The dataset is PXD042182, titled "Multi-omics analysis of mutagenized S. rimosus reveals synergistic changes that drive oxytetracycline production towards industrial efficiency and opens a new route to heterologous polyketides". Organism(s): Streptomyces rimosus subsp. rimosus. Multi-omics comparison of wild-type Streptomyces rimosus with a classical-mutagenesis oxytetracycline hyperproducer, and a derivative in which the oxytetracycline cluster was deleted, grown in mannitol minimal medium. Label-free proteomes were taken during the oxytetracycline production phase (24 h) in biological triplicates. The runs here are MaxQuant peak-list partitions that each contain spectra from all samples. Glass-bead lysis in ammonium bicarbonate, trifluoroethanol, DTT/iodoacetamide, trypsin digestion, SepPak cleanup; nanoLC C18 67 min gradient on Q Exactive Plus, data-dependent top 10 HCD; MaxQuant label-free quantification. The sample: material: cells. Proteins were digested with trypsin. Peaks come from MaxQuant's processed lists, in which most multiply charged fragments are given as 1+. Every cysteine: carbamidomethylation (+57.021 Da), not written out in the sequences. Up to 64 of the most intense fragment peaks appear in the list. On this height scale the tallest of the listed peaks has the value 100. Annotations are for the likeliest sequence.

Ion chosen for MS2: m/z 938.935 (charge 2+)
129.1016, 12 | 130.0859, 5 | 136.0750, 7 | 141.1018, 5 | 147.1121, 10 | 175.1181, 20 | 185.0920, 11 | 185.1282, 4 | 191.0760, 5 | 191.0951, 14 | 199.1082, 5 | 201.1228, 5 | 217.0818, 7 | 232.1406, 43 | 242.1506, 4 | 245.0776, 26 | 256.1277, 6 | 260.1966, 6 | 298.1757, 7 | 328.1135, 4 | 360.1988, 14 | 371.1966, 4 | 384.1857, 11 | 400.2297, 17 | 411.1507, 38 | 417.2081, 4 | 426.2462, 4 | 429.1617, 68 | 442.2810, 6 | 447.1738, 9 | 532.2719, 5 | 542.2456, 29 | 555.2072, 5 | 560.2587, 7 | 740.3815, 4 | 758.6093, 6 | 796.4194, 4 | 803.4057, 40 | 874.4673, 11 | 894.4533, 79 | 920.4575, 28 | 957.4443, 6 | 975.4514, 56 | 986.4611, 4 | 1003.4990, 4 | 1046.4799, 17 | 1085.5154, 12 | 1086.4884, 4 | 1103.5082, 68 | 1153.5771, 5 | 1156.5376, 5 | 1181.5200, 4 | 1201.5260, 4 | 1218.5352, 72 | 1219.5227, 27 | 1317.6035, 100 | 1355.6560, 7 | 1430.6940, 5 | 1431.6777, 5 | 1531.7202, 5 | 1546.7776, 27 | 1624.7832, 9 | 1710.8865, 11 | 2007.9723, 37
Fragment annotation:
y1 +R: 175.1181
y2 +G: 232.1406
y3 +Q: 360.1988
y7: 803.4057
y9 +GD: 975.4514
y10 +A: 1046.4799
y11 +G: 1103.5082
y12 +D: 1218.5352
y13 +V: 1317.6035
y14 +I: 1430.6940
y15 +T: 1531.7202
b2 +DE: 245.0776
b4 +TT: 447.1738
b5 +I: 560.2587
y9-18: 957.4443
y11-18: 1085.5154
y11-17: 1086.4884
y12-17: 1201.5260
b3-18: 328.1135
b4-18: 429.1617
b5-18: 542.2456
a2: 217.0818
Match: DETTIVDGAGDSEQVQGR
Match confidence: 90%
Runners-up: nothing close
Modifications: none
Molecular formula: C74H121N23O34
Monoisotopic mass: 1875.8446 Da
Backbone bonds with an ion: 12 of 17
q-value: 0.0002
Source protein: Chaperonin GroEL (groL1, A0ABY3Z162)
Stretches of unproven order: D1-E2, G10-D11, S12-V15